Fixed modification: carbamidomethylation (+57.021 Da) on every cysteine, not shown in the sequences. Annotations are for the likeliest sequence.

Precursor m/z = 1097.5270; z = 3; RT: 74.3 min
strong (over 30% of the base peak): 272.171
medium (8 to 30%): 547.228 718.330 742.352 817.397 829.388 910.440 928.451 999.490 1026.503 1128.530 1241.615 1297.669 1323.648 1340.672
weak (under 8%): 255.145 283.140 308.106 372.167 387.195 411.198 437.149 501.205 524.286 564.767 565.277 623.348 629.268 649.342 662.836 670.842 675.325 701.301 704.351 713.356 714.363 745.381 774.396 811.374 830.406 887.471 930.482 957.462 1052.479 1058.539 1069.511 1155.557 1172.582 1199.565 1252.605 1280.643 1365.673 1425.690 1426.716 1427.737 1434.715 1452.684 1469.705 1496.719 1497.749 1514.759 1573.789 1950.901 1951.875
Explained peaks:
ion	m/z
y2 +PR	272.171
y3 +D	387.195
y4 +C	547.228
y5 +K(+43.01)	718.330
y6 +V	817.397
y7 +L	930.482
y8 +Q	1058.539
y9 +N	1172.582
y11 +PA	1340.672
y11++	670.842
y12 +E	1469.705
b3 +AYH	372.167
b4 +E	501.205
b5 +Q	629.268
b6 +L	742.352
b7 +S	829.388
b8 +V	928.451
b9 +A	999.490
b10 +E	1128.530
b10++	564.767
b11 +I	1241.615
b14 +TTA	1514.759
b17 +CFE	1950.901
b25++	1452.684
y2-NH3	255.145
y5-NH3	701.301
y9-NH3	1155.557
y11-NH3	1323.648
b7-H2O	811.374
b8-H2O	910.440
b12-H2O++	662.836
b13-H2O	1425.690
b13-H2O++	713.356
int(PAN)	283.140
int(CF)	308.106
int(PANQ)	411.198
int(CFE)	437.149
int(PANQL)	524.286
int(PANQLV)	623.348
Best hit: AYHEQLSVAEITTACFEPANQLVK(+43.01)CDPR (prob. 0.90)
Modifications: carbamylation on K24; Molecular formula: C141H220N40O47S2; Calculated monoisotopic mass: 3289.5496 Da; Explained intensity: 73%; Cleavages seen: 20 of 27; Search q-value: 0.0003; From protein: Tubulin alpha chain (DPMN_058801, A0A9D4C2S2); Organism: Dreissena polymorpha

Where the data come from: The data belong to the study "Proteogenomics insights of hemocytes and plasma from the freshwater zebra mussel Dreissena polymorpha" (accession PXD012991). The biological material was derived from Dreissena polymorpha. The digest was prepared with trypsin. Instrument | Q Exactive.